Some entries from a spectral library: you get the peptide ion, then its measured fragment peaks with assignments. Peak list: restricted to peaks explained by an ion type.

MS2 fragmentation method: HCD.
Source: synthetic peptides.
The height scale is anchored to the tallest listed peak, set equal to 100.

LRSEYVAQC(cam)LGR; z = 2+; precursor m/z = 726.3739
175.119 = 15% <y1>
232.141 = 6% <y2>
253.166 = 33% <b2-NH3>
270.192 = 19% <b2>
469.242 = 6% <b4-NH3>
486.270 = 28% <b4>
488.225 = 6% <y4-NH3>
505.255 = 7% <y4>
632.308 = 5% <b5-NH3>
633.308 = 8% <y5>
649.330 = 6% <b5>
661.322 = 7% <y11-NH3++>
669.838 = 8% <y11++>
704.356 = 33% <y6>
717.364 = 65% <p-H2O++>
717.866 = 100% <p-NH3++>
731.366 = 6% <b6-NH3>
748.398 = 14% <b6>
803.414 = 14% <y7>
819.440 = 11% <b7>
947.495 = 8% <b8>
966.487 = 35% <y8>
1095.530 = 7% <y9>
1107.528 = 9% <b9>
1182.561 = 45% <y10>
1277.633 = 12% <b11>
Estimated confidence: 99%

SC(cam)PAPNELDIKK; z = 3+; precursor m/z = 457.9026
102.055 = 5% <imm(E)>
129.102 = 100% <y1-H2O>
130.086 = 21% <y1-NH3>
133.043 = 5% <imm(C(cam))>
147.113 = 35% <y1>
220.075 = 22% <a2>
248.070 = 47% <b2>
257.197 = 8% <y2-H2O>
275.208 = 28% <y2>
329.127 = 6% <int(C(cam)PA)>
341.145 = 39% <int(PNE)>
357.174 = 7% <int(NEL)>
388.292 = 25% <y3>
416.160 = 6% <b4>
454.231 = 14% <int(PNEL)>
472.202 = 13% <int(NELD)>
478.774 = 32% <y8++>
503.318 = 25% <y4>
509.237 = 6% <int(PAPNE)>
569.256 = 63% <int(PNELD)>
616.404 = 15% <y5>
682.338 = 11% <int(PNELDI)>
727.432 = 6% <y6-H2O>
745.444 = 15% <y6>
842.458 = 9% <y7-NH3>
859.488 = 27% <y7>
956.542 = 42% <y8>
1027.575 = 9% <y9>
Estimated confidence: 99%